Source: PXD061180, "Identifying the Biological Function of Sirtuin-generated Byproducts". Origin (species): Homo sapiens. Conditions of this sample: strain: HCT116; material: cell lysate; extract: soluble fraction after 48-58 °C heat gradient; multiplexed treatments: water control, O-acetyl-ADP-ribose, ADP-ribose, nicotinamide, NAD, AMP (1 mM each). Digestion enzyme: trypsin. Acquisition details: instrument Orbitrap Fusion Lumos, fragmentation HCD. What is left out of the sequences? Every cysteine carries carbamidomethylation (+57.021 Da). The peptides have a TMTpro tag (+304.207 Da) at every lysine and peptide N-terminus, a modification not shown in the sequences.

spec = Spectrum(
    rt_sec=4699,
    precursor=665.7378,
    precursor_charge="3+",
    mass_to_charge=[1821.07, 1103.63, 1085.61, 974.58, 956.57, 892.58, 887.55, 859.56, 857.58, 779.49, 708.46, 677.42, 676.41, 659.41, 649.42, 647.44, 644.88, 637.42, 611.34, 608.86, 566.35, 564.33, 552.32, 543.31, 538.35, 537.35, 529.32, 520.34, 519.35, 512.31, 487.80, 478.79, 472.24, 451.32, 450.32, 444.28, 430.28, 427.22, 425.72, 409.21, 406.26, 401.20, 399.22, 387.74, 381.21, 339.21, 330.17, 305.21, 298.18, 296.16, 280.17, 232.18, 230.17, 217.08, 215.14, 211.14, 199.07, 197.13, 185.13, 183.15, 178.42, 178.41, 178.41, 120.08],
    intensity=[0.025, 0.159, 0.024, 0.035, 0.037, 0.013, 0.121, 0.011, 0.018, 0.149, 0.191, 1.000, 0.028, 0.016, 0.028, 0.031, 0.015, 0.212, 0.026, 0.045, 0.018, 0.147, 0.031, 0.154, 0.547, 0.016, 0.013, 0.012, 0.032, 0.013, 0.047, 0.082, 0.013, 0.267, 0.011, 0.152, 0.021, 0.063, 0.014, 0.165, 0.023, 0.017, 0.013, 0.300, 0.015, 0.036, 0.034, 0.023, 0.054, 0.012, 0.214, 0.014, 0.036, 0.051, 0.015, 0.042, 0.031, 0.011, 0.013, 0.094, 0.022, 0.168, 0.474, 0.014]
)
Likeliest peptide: TSALPISEIAAVSK - high, 99%
Modified residues: only the fixed ones | Formula: C77[13C]14H157N17[15N]4O27 | Calculated mass: 1994.1909 Da | Intensity explained: 64% | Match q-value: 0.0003 | Measured neutral mass: 1994.192 Da
What each peak is:
m/z 677.42: b4
m/z 538.35: y2
m/z 451.32: y1
m/z 280.17: internal PIS-H2O
m/z 637.42: y3
m/z 708.46: y4
m/z 1103.63: b8
m/z 779.49: y5
m/z 564.33: b3
m/z 887.55: b6
m/z 183.15: internal LP-CO
m/z 427.22: internal PISE
m/z 298.18: internal PIS
m/z 217.08: internal SE
m/z 211.14: internal LP
m/z 956.57: b7-H2O
m/z 974.58: b7
m/z 330.17: internal ISE
m/z 199.07: internal SE-H2O
m/z 649.42: a4
m/z 611.34: internal PISEIA
m/z 1085.61: b8-H2O
m/z 406.26: b1
m/z 305.21: intact tag
m/z 401.20: internal SEIA
m/z 659.41: b4-H2O
m/z 185.13: internal AL
m/z 892.58: y6
m/z 520.34: y2-H2O
m/z 859.56: a6